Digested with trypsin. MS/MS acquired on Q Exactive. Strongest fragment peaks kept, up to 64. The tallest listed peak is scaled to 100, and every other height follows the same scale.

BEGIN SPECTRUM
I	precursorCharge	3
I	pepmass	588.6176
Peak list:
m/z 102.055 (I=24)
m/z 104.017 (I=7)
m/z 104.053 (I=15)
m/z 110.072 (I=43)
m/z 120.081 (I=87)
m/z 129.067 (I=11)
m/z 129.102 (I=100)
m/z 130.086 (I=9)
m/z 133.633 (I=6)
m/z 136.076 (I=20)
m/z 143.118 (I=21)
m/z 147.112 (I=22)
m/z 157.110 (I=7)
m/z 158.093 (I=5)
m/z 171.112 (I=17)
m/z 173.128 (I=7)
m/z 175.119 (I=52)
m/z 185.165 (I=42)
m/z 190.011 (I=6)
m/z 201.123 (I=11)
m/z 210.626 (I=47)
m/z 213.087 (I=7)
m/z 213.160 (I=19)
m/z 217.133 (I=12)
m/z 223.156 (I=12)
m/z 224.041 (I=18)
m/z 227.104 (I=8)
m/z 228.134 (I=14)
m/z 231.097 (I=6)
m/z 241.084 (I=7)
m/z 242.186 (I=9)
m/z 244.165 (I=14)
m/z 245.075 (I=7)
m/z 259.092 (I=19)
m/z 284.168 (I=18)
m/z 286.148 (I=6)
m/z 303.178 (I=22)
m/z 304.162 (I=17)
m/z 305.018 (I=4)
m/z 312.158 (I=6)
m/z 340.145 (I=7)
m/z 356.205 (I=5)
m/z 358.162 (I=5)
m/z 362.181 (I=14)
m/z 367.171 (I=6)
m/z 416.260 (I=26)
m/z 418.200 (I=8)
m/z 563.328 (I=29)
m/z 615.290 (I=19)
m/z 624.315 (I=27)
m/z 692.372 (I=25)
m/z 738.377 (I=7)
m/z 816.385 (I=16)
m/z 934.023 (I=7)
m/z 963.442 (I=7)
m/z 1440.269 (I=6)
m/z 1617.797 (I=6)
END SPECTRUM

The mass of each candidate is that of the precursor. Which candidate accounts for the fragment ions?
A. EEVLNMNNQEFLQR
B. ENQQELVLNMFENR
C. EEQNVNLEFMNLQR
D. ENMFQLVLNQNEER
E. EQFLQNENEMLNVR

EEVLNMNNQEFLQR (A).

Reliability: near certain, 99%
Peak identities: y1 175.119, y2 303.178, y3 416.260, y4 563.328, y5 692.372, b2 259.092, b3 358.162, y1-H2O 157.110, y1-NH3 158.093, y2-NH3 286.148, b2-H2O 241.084, b3-H2O 340.145, a1 102.055, a2 231.097, Imm-M 104.053, Imm-F 120.081